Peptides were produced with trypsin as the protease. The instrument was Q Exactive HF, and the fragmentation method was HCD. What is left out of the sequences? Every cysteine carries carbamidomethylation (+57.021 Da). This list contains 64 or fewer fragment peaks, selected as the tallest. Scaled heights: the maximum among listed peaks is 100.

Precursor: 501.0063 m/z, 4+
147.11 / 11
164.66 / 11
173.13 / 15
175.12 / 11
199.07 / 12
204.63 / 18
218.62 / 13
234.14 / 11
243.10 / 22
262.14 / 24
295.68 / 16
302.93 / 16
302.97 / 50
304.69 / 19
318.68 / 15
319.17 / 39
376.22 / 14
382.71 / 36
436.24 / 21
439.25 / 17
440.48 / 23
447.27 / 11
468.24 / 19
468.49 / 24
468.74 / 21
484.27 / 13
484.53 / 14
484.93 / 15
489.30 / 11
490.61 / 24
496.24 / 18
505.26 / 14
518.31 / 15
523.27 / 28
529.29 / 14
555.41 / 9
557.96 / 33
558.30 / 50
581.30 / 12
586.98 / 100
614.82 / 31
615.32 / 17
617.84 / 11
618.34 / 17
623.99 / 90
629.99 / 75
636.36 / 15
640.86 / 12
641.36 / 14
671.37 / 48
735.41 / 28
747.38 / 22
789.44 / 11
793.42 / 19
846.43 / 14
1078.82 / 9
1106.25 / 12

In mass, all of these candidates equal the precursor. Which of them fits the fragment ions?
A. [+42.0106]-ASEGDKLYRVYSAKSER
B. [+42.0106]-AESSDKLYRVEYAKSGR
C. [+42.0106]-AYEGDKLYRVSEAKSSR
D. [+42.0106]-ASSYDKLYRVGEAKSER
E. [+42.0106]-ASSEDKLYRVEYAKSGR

The peptide is [+42.0106]-AESSDKLYRVEYAKSGR (B).

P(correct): 95%
Ion assignments:
175.12  y1
319.17  y3
447.27  y4
518.31  y5
614.82  y10++
671.37  y11++
735.41  y12++
490.61  y12+++
557.96  y14+++
586.98  y15+++
440.48  y15++++
629.99  y16+++
243.10  b2
Another precursor seems to contribute: ARAHSIQIM[+15.9949]KVEEIAASK, 4+, precursor 500.28. Ions: y1 147.11, y2 234.14, b4 436.24, y5 489.30, b5 523.27, b6 636.36